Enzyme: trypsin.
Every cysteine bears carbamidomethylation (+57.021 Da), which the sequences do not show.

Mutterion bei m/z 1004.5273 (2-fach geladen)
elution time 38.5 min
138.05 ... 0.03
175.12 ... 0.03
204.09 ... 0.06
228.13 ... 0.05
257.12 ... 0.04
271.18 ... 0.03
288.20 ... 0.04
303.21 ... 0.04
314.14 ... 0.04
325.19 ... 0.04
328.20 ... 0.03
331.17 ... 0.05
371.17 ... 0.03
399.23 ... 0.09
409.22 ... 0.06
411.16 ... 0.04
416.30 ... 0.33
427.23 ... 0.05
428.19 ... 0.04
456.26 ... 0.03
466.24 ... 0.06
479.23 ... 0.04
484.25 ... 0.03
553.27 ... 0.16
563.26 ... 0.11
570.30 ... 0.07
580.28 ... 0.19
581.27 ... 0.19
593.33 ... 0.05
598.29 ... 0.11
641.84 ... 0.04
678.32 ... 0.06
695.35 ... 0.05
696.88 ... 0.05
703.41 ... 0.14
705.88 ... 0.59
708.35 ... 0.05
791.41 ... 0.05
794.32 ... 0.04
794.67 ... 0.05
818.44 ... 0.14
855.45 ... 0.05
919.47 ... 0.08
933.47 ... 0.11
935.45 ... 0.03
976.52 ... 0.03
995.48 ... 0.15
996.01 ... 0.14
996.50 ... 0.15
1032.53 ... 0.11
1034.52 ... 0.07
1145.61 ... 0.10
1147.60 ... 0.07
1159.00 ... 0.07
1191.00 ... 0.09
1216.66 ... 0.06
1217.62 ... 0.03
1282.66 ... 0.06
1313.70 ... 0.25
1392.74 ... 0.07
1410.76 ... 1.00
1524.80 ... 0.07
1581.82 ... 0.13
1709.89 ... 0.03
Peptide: GIGAGAGNPPALVDDTADIRK - almost certain, 99%
PTMs: none | Elemental formula: C85H142N26O30 | Share of listed intensity explained: 73% | Bonds covered: 15 of 20 | Precursor neutral mass: 2007.040 Da
Peak assignments:
138.05 ... 0.03 "unknown"
175.12 ... 0.03 "unknown"
204.09 ... 0.06 "unknown"
228.13 ... 0.05 "b3"
257.12 ... 0.04 "internal-GAGA"
271.18 ... 0.03 "unknown"
288.20 ... 0.04 "unknown"
303.21 ... 0.04 "y2"
314.14 ... 0.04 "unknown"
325.19 ... 0.04 "unknown"
328.20 ... 0.03 "unknown"
331.17 ... 0.05 "unknown"
371.17 ... 0.03 "unknown"
399.23 ... 0.09 "a6"
409.22 ... 0.06 "b6-H2O"
411.16 ... 0.04 "unknown"
416.30 ... 0.33 "y3"
427.23 ... 0.05 "b6"
428.19 ... 0.04 "unknown"
456.26 ... 0.03 "a7"
466.24 ... 0.06 "b7-H2O"
479.23 ... 0.04 "unknown"
484.25 ... 0.03 "b7"
553.27 ... 0.16 "unknown"
563.26 ... 0.11 "unknown"
570.30 ... 0.07 "a8"
580.28 ... 0.19 "b8-H2O"
581.27 ... 0.19 "b8-NH3"
593.33 ... 0.05 "unknown"
598.29 ... 0.11 "b8"
641.84 ... 0.04 "unknown"
678.32 ... 0.06 "b9-NH3"
695.35 ... 0.05 "b9"
696.88 ... 0.05 "y13-H2O++"
703.41 ... 0.14 "y6"
705.88 ... 0.59 "y13++"
708.35 ... 0.05 "unknown"
791.41 ... 0.05 "y15++"
794.32 ... 0.04 "unknown"
794.67 ... 0.05 "unknown"
818.44 ... 0.14 "y7"
855.45 ... 0.05 "y17++"
919.47 ... 0.08 "y19++"
933.47 ... 0.11 "y8"
935.45 ... 0.03 "unknown"
976.52 ... 0.03 "b12"
995.48 ... 0.15 "unknown"
996.01 ... 0.14 "prec-NH3++"
996.50 ... 0.15 "unknown"
1032.53 ... 0.11 "y9"
1034.52 ... 0.07 "unknown"
1145.61 ... 0.10 "y10"
1147.60 ... 0.07 "unknown"
1159.00 ... 0.07 "unknown"
1191.00 ... 0.09 "unknown"
1216.66 ... 0.06 "y11"
1217.62 ... 0.03 "unknown"
1282.66 ... 0.06 "unknown"
1313.70 ... 0.25 "y12"
1392.74 ... 0.07 "y13-H2O"
1410.76 ... 1.00 "y13"
1524.80 ... 0.07 "y14"
1581.82 ... 0.13 "y15"
1709.89 ... 0.03 "y17"